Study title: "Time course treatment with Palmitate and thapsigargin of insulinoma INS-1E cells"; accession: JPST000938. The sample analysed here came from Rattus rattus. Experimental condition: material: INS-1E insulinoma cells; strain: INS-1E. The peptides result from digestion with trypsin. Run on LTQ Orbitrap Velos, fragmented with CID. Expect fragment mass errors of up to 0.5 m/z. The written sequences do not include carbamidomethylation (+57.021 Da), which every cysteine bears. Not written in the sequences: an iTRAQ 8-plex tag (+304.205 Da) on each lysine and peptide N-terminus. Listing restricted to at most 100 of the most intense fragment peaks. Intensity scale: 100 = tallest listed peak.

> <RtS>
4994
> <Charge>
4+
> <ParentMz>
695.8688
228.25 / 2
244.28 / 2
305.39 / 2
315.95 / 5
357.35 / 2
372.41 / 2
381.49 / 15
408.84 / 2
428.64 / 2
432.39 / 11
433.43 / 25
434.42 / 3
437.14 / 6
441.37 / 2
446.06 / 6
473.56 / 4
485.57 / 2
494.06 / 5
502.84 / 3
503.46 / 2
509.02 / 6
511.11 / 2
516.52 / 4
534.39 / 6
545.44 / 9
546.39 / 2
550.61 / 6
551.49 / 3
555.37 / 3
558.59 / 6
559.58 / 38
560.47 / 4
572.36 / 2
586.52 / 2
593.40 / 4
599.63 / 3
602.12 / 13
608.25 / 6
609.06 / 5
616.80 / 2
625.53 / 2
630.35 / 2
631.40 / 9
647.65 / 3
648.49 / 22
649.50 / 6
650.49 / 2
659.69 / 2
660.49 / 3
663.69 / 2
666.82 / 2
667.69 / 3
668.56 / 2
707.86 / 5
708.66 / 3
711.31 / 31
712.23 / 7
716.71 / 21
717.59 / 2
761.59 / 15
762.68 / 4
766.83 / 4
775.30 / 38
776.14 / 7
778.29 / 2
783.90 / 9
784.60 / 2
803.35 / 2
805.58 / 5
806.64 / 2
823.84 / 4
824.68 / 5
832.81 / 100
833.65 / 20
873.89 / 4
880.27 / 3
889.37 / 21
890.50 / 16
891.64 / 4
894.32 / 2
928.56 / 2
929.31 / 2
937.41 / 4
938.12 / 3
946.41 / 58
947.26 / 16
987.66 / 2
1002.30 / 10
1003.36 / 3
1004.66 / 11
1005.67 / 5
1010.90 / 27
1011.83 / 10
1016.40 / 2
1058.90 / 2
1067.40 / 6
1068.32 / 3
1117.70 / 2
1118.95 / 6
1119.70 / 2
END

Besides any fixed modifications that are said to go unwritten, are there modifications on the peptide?
No, there is none to report.

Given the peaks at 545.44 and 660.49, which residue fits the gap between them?
They sit 115.05 apart, and that matches aspartate (D) (residue mass 115.03).

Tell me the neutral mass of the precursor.
M = (m/z − 1.00728) × 4 = 2779.446 Da.

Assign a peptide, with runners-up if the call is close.
#1 QTNLENLDQAFSVAERDLGVTR (99%)

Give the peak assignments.
y3-H2O 357.35, b4^2 381.49, y4 432.39, b1 433.43, b1+i 434.42, b2 534.39, y5 545.44, y5+i 546.39, b7^2 559.58, y11^2 602.12, b3-NH3 or y17^3 631.40, b3 648.49, b3+i 649.50, y6 660.49, y13^2 711.31, b10^2 716.71, b4 761.59, b4+i 762.68, y14^2 775.30, y21^3 783.90, y15^2 832.81, y16^2 889.37, y17^2 946.41, b6-NH3 987.66, b6 1004.66, b6+i 1005.67, y18^2 1010.90

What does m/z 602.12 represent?
m/z 602.12 corresponds to y11^2, i.e. the last 11 residues (SVAERDLGVTR), charge 2+.